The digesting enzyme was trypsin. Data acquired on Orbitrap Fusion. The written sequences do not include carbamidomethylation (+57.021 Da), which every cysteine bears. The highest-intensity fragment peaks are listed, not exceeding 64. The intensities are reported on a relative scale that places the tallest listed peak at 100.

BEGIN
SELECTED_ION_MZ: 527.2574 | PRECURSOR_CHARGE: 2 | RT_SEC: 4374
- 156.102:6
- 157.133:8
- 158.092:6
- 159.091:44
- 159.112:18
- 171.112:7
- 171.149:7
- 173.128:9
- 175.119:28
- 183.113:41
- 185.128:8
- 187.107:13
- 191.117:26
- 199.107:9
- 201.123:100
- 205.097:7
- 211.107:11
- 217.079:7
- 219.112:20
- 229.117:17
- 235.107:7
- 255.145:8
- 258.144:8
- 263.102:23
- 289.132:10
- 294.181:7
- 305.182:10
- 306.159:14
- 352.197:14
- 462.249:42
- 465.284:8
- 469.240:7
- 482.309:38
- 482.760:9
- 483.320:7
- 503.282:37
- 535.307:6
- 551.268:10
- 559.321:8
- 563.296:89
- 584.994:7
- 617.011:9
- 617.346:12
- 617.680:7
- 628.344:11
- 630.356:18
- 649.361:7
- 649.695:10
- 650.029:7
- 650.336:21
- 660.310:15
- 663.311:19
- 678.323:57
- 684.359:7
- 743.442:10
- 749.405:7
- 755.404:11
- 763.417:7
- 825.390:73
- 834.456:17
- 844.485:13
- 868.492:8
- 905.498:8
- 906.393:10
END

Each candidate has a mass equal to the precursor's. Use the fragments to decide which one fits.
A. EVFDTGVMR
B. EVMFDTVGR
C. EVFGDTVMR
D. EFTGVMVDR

A; EVFDTGVMR. Series b and y, matched ions: 7 for A, 3 for B, 5 for C and 1 for D.

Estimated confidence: 99%
Annotated peaks: y1-NH3 = 158.092, y1 = 175.119, a2 = 201.123, b2-H2O = 211.107, DT internal = 217.079, b2 = 229.117, FD-CO internal = 235.107, TGV internal = 258.144, FD internal = 263.102, y2-NH3 = 289.132, y2 = 306.159, y4 = 462.249, y5 = 563.296, y6-H2O = 660.310, y6 = 678.323, y7 = 825.390
Apparently also in the isolation window: FAALDSTSLK, charge 2, m/z 526.78; its peaks: b2 = 219.112, y5 = 535.307, y6 = 650.336, y7 = 763.417, y8 = 834.456, y9 = 905.498